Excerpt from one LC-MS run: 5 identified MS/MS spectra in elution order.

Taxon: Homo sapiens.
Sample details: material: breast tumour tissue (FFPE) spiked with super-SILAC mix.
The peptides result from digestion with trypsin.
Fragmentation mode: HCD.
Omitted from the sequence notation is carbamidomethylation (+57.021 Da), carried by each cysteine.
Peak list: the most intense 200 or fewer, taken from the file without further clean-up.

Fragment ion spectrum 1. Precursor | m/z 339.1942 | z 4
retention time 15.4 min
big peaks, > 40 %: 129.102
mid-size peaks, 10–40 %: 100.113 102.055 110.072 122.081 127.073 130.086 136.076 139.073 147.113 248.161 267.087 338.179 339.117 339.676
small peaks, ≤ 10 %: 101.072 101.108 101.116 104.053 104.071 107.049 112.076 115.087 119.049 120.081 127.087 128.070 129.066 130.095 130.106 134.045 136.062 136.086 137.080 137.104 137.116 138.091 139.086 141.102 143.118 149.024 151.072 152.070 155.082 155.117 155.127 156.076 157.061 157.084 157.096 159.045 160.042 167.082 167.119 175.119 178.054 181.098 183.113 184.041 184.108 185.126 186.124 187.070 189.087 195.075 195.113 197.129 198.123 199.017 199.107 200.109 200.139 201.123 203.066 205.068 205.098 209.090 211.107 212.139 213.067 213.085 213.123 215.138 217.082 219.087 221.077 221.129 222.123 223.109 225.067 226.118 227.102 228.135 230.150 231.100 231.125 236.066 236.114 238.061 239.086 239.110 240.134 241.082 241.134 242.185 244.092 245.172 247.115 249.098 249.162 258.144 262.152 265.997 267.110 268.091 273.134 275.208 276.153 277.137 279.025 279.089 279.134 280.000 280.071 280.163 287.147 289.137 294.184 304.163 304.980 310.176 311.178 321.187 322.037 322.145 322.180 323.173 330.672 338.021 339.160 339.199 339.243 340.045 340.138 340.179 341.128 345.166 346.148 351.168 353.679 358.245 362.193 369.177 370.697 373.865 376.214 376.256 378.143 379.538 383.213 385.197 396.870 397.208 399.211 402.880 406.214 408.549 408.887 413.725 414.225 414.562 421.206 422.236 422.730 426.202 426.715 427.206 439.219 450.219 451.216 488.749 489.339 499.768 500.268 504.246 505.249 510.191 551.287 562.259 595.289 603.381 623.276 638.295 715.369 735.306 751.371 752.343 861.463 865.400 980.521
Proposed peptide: LNKHEENLKTK
Certainty: 99%
Next best: nothing close
Theoretical neutral mass: 1352.7412 Da | Precursor mass error: +4.8 ppm | Source protein: Large ribosomal subunit protein uL29 (RPL35, P42766) | Position in protein: 95-105 | Protein's organism: Homo sapiens
Ions assigned:
y1+: 147.113
y2+: 248.161
y3+: 376.256
y4+: 489.339
y4++: 245.172
y5+: 603.381
y7+: 861.463
y8++: 499.768
y9+++: 376.214
y10+++: 414.225
b2+: 228.135
b6+: 751.371
y1-H2O+: 129.102
y1-NH3+: 130.086
y2-H2O+: 230.150
y3-H2O+: 358.245
y7-H2O++: 422.236
y8-H2O+: 980.521
b2-NH3+: 211.107
a2+: 200.139
K immonium: 101.108
E immonium: 102.055
H immonium: 110.072
y1-H2O+ isotope: 130.106
y2+ isotope: 249.162
y10+++ isotope: 414.562
y8++ isotope: 500.268

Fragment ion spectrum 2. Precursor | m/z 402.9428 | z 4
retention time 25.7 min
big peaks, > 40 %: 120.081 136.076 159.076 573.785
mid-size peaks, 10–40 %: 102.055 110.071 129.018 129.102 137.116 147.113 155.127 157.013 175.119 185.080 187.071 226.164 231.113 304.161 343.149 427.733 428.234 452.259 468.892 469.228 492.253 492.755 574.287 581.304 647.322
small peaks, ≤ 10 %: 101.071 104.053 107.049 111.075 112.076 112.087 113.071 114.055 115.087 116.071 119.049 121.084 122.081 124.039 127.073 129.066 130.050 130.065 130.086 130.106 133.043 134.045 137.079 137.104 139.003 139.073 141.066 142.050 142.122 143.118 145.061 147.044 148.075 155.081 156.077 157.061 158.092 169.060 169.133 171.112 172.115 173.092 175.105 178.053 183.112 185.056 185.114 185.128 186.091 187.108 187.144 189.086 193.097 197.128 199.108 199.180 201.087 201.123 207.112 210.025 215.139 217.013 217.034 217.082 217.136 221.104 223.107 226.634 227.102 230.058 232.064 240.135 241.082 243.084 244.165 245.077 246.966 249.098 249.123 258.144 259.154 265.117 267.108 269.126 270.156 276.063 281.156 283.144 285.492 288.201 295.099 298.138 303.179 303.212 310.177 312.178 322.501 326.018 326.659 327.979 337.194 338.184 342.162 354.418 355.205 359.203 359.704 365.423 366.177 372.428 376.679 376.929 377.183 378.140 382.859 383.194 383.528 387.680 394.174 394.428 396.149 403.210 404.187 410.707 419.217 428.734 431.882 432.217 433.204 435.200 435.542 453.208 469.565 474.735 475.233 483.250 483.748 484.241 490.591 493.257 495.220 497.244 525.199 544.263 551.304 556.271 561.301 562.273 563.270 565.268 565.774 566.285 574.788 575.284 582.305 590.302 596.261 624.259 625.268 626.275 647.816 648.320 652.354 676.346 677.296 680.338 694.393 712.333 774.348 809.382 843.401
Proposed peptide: DAEFYEHRKEER
Certainty: 99%
Next best: nothing close
Theoretical neutral mass: 1607.7328 Da | Precursor mass error: +5.7 ppm | Source protein: Bifunctional 3'-phosphoadenosine 5'-phosphosulfate synthase 2 (PAPSS2, O95340) | Position in protein: 330-341 | Protein's organism: Homo sapiens
Ions assigned:
y1+: 175.119
y2+: 304.161
y3+: 433.204
y4+: 561.301
y4++: 281.156
y5++: 359.203
y6++: 427.733
y6+++: 285.492
y7++: 492.253
y8++: 573.785
y8+++: 382.859
y9++: 647.322
y9+++: 431.882
b2+: 187.071
y1-NH3+: 158.092
y6-NH3++: 419.217
y7-H2O++: 483.250
y8-NH3++: 565.268
b2-H2O+: 169.060
a2+: 159.076
int. AE-CO: 173.092
int. AE: 201.087
int. KE-H2O: 240.135
int. EH-H2O: 249.098
int. KE: 258.144
int. EH: 267.108
int. EHRK: 551.304
E immonium: 102.055
H immonium: 110.071
R-NH3 immonium: 112.087
F immonium: 120.081
Y immonium: 136.076
H immonium isotope: 111.075
F immonium isotope: 121.084
Y immonium isotope: 137.079
y5++ isotope: 359.704
y8+++ isotope: 383.194
y8+++ 2nd isotope: 383.528
y6++ isotope: 428.234
y6++ 2nd isotope: 428.734
y9+++ isotope: 432.217
y7-H2O++ isotope: 483.748
y7++ isotope: 492.755
y7++ 2nd isotope: 493.257
y8-NH3++ isotope: 565.774
y8++ isotope: 574.287
y8++ 2nd isotope: 574.788

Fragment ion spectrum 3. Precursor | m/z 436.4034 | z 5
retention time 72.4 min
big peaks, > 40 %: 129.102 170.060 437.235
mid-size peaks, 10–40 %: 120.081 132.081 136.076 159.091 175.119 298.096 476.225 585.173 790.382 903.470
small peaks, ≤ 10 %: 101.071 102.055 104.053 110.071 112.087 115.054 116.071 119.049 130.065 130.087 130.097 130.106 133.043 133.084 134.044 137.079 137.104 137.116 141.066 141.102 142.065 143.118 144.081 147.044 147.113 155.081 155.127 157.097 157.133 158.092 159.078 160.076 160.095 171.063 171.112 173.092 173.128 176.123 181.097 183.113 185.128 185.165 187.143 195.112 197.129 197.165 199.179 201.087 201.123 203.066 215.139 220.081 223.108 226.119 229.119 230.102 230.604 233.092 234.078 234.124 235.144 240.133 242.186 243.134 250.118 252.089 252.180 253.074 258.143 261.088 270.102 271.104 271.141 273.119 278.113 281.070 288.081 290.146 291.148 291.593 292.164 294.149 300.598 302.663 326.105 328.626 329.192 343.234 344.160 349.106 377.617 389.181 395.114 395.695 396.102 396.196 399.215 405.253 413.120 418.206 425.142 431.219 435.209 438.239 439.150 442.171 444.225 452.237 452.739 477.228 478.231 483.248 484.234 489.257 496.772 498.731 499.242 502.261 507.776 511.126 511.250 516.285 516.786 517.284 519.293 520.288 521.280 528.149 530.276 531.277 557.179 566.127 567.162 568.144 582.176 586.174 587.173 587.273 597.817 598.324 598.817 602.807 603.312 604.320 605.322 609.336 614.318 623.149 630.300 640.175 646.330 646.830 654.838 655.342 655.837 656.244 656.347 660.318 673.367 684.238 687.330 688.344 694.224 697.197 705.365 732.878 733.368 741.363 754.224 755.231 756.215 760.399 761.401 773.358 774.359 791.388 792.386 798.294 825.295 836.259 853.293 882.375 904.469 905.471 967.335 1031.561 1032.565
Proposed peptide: WCHDN(deam)GVNYKIGEKWDR
Certainty: 99%
Next best: nothing close
Theoretical neutral mass: 2176.9749 Da | Precursor mass error: +2.6 ppm | Source protein: Fibronectin (FN1, P02751) | Position in protein: 2341-2357 | Protein's organism: Homo sapiens
Ions assigned:
y1+: 175.119
y2+: 290.146
y3+: 476.225
y4+: 604.320
y4++: 302.663
y5+: 733.368
y6+: 790.382
y6++: 395.695
y7+: 903.470
y7++: 452.237
y8+: 1031.561
y8++: 516.285
y9++: 597.817
y10++: 654.838
y12++: 732.878
y1-NH3+: 158.092
y2-NH3+: 273.119
y3-NH3++: 230.102
y4-NH3++: 294.149
y6-NH3+: 773.358
y8-NH3++: 507.776
y10-NH3++: 646.330
b5-NH3+: 697.197
b5-NH3++: 349.106
b6-NH3+: 754.224
b6-NH3++: 377.617
b7-NH3+: 853.293
b8-NH3+: 967.335
int. GVN: 271.141
int. DN(deam)G: 288.081
int. YKI: 405.253
int. CHD: 413.120
int. HDN(deam)G: 425.142
int. EKW: 444.225
int. NYKI: 519.293
int. CHDN(deam): 528.149
E immonium: 102.055
H immonium: 110.071
R-NH3 immonium: 112.087
C(cam) immonium: 133.043
Y immonium: 136.076
W immonium: 159.091
Y immonium isotope: 137.079
W immonium isotope: 160.095
y1+ isotope: 176.123
y3-NH3++ isotope: 230.604
y2+ isotope: 291.148
y6++ isotope: 396.196
y7++ isotope: 452.739
y3+ isotope: 477.228
y3+ 2nd isotope: 478.231
y8++ isotope: 516.786
y8++ 2nd isotope: 517.284
y9++ isotope: 598.324
y4+ isotope: 605.322
y10-NH3++ isotope: 646.830
y10++ isotope: 655.342
b6-NH3+ isotope: 755.231
y6-NH3+ isotope: 774.359
y6+ isotope: 791.388
y6+ 2nd isotope: 792.386
y7+ isotope: 904.469
y7+ 2nd isotope: 905.471
y8+ isotope: 1032.565

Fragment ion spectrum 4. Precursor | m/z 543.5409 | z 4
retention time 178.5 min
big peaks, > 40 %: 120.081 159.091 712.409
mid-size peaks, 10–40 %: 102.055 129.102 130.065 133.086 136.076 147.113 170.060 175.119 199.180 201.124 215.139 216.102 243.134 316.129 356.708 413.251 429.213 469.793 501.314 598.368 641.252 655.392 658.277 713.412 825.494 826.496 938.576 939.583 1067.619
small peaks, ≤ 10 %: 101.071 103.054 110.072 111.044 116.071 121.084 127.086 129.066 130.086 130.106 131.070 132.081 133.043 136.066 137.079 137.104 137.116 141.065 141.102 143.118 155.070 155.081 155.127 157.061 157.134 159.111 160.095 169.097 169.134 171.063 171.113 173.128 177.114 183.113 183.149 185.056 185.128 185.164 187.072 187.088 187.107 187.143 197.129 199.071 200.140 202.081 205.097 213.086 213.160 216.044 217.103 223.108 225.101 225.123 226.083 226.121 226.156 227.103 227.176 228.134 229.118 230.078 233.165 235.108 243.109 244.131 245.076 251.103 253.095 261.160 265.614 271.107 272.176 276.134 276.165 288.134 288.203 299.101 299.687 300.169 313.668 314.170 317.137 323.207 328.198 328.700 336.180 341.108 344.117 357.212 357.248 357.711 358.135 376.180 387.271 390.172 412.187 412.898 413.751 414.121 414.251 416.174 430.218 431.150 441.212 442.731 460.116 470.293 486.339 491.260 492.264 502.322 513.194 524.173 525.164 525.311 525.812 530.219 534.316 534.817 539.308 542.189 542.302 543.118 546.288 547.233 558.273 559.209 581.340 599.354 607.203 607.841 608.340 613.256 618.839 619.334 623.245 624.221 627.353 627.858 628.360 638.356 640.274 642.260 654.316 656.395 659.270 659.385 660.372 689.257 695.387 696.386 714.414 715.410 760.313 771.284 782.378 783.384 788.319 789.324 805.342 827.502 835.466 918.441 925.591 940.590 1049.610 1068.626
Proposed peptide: VSNDNQFLWELIGGPPKTR
Certainty: 99%
Next best: nothing close
Theoretical neutral mass: 2170.1171 Da | Precursor mass error: +8.0 ppm | Source protein: Thrombospondin-2 (THBS2, P35442) | Position in protein: 297-315 | Protein's organism: Homo sapiens
Ions assigned:
y1+: 175.119
y2+: 276.165
y4+: 501.314
y5+: 598.368
y5++: 299.687
y6+: 655.392
y6++: 328.198
y7+: 712.409
y7++: 356.708
y8+: 825.494
y8++: 413.251
y9+: 938.576
y9++: 469.793
y10+: 1067.619
y10++: 534.316
y11++: 627.353
b2+: 187.107
b4+: 416.174
b5+: 530.219
b6+: 658.277
b7+: 805.342
y5-NH3+: 581.340
y6-NH3+: 638.356
y7-NH3+: 695.387
y10-H2O+: 1049.610
y10-H2O++: 525.311
y11-NH3++: 618.839
b2-H2O+: 169.097
b5-NH3+: 513.194
b6-H2O+: 640.274
b6-NH3+: 641.252
b7-NH3+: 788.319
a2+: 159.111
int. GP-CO: 127.086
int. IG-CO: 143.118
int. GP: 155.081
int. IG: 171.113
int. LI-CO: 199.180
int. SN: 202.081
int. EL-CO: 215.139
int. EL-H2O: 225.123
int. PK: 226.156
int. LI: 227.176
int. IGG: 228.134
int. ND: 230.078
int. FL-CO: 233.165
int. NQ: 243.109
int. EL: 243.134
int. FL: 261.160
int. LW-CO: 272.176
int. QF: 276.134
int. WE-CO: 288.134
int. LW: 300.169
int. WE: 316.129
int. PPK: 323.207
int. NDN: 344.117
int. DNQ: 358.135
int. LWE: 429.213
int. SNDN: 431.150
Q immonium: 101.071
E immonium: 102.055
F immonium: 120.081
W immonium: 159.091
F immonium isotope: 121.084
W immonium isotope: 160.095
y6++ isotope: 328.700
y7++ isotope: 357.212
y7++ 2nd isotope: 357.711
y8++ isotope: 413.751
y8++ 2nd isotope: 414.251
int. LWE isotope: 430.218
y9++ isotope: 470.293
y4+ isotope: 502.322
y10-H2O++ isotope: 525.812
y10++ isotope: 534.817
y11++ isotope: 627.858
y11++ 2nd isotope: 628.360
b6-NH3+ isotope: 642.260
y6+ isotope: 656.395
y7-NH3+ isotope: 696.386
y7+ isotope: 713.412
y7+ 2nd isotope: 714.414
b7-NH3+ isotope: 789.324
y8+ isotope: 826.496
y8+ 2nd isotope: 827.502
y9+ isotope: 939.583
y9+ 2nd isotope: 940.590
y10+ isotope: 1068.626

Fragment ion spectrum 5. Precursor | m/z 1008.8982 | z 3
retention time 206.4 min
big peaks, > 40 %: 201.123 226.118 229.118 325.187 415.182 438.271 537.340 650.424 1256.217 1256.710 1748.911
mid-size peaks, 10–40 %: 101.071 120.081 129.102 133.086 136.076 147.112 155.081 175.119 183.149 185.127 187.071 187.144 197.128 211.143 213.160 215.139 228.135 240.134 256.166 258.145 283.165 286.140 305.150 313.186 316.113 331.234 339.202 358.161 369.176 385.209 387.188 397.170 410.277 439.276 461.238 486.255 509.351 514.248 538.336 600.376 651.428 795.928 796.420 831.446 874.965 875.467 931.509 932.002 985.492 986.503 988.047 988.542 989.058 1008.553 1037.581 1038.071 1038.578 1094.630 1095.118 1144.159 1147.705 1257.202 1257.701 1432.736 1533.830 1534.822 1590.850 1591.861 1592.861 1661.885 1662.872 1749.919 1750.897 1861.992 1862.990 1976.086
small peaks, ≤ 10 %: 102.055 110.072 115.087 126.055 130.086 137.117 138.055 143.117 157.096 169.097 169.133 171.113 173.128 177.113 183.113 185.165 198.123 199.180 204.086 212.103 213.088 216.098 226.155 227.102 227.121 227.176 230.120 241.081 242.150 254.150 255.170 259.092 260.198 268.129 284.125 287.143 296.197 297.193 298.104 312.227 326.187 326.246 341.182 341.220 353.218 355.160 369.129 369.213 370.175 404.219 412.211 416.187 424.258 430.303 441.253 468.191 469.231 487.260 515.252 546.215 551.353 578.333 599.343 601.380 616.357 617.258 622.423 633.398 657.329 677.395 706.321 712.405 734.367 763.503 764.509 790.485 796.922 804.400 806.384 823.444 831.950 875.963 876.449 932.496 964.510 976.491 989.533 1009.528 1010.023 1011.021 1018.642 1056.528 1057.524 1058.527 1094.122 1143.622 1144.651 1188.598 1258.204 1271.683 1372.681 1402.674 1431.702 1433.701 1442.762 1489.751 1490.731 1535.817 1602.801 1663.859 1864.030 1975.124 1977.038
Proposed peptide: VEEGVPQVLVLISAGPSSDEIRYGVVALK
Certainty: 99%
Next best: nothing close
Theoretical neutral mass: 3023.6543 Da | Precursor mass error: +6.1 ppm | Source protein: Collagen alpha-3(VI) chain (COL6A3, P12111) | Position in protein: 342-370 | Protein's organism: Homo sapiens
Ions assigned:
y1+: 147.112
y2+: 260.198
y3+: 331.234
y4+: 430.303
y9+: 1018.642
y14+: 1533.830
y15+: 1590.850
y15++: 795.928
y16+: 1661.885
y16++: 831.446
y17+: 1748.911
y17++: 874.965
y18+: 1861.992
y18++: 931.509
y19++: 988.047
y20++: 1037.581
y21++: 1094.122
y24++: 1256.217
b2+: 229.118
b3+: 358.161
b4+: 415.182
b5+: 514.248
y1-H2O+: 129.102
y1-NH3+: 130.086
b4-H2O+: 397.170
a2+: 201.123
a4+: 387.188
a5+: 486.255
int. SAG: 216.098
int. AGP: 226.118
int. GVP: 254.150
int. GVV: 256.166
int. EGV-H2O: 268.129
int. EGV: 286.140
int. EEG-H2O: 298.104
int. VLV: 312.227
int. EEG: 316.113
int. VPQ: 325.187
int. LVL: 326.246
int. QVL: 341.220
int. VPQV: 424.258
int. PQVL: 438.271
int. PQVLV: 537.340
int. PQVLVL: 650.424
Q immonium: 101.071
E immonium: 102.055
Y immonium: 136.076
int. AGP isotope: 227.121
b2+ isotope: 230.120
int. EGV isotope: 287.143
int. VPQ isotope: 326.187
b4+ isotope: 416.187
int. PQVL isotope: 439.276
a5+ isotope: 487.260
b5+ isotope: 515.252
int. PQVLVL isotope: 651.428
y16++ isotope: 831.950
y17++ isotope: 875.467
y17++ 2nd isotope: 875.963
y19++ isotope: 988.542
y21++ isotope: 1094.630
y24++ isotope: 1256.710
y24++ 2nd isotope: 1257.202
y24++ 3rd isotope: 1257.701
y14+ isotope: 1534.822
y14+ 2nd isotope: 1535.817
y15+ isotope: 1591.861
y15+ 2nd isotope: 1592.861
y17+ isotope: 1749.919
y18+ isotope: 1862.990